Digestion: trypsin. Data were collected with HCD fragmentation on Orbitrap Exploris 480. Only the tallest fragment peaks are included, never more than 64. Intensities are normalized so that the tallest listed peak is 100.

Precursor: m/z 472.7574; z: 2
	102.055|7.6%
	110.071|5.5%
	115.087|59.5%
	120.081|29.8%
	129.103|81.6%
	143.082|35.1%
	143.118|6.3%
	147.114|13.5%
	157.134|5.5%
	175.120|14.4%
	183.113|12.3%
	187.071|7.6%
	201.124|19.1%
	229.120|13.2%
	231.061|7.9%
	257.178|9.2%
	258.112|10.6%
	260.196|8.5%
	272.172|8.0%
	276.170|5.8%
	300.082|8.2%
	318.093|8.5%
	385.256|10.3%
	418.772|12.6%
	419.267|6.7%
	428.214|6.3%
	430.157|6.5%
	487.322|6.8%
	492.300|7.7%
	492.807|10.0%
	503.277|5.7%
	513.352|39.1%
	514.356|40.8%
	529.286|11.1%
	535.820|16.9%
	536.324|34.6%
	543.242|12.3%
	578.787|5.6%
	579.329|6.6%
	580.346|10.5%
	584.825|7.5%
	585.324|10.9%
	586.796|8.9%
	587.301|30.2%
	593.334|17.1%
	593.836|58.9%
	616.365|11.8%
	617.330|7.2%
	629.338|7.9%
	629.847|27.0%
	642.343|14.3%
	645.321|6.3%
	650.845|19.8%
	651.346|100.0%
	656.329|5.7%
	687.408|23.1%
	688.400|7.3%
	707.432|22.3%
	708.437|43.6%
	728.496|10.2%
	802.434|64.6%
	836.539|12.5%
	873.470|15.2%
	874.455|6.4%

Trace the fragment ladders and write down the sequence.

With a charge of 2+, the precursor at m/z 472.7574 amounts to 943.500 Da as a neutral molecule.

y series, C-terminal residue first, counted from water plus a proton (19.018):
y1 147.114: +128.096 = K
y2 260.196: +113.082 = L/I
y4 487.322: +227.126 = possibly A + R, or L/I + N, or Q + V (order not shown)
y5 616.365: +129.043 = E
y6 687.408: +71.043 = A
y7 802.434: +115.026 = D
y8 873.470: +71.036 = A
Intact peptide (MH+) less the final y ion: 71.04 = A

Reading the b ions from the N-terminus, with a proton (1.007) as the start:
b2 143.082: +142.075 = a gap consistent with A + A
b3 258.112: +115.030 = D

These singly charged ions give only part of the sequence: AADAE<227.126>LK. L = Leu or Ile.

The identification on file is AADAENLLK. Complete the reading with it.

Gap 227.126 -> NL (227.127)
The peptide's calculated mass is 943.497 Da.

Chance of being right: 99%
Annotation:
- immonium E, 102.055
- a2, 115.087
- y1-H2O, 129.103
- b2, 143.082
- y1, 147.114
- b3, 258.112
- y2, 260.196
- int. AENL, 428.214
- int. DAEN, 430.157
- y4, 487.322
- y5, 616.365
- y6, 687.408
- y7, 802.434
- y8, 873.470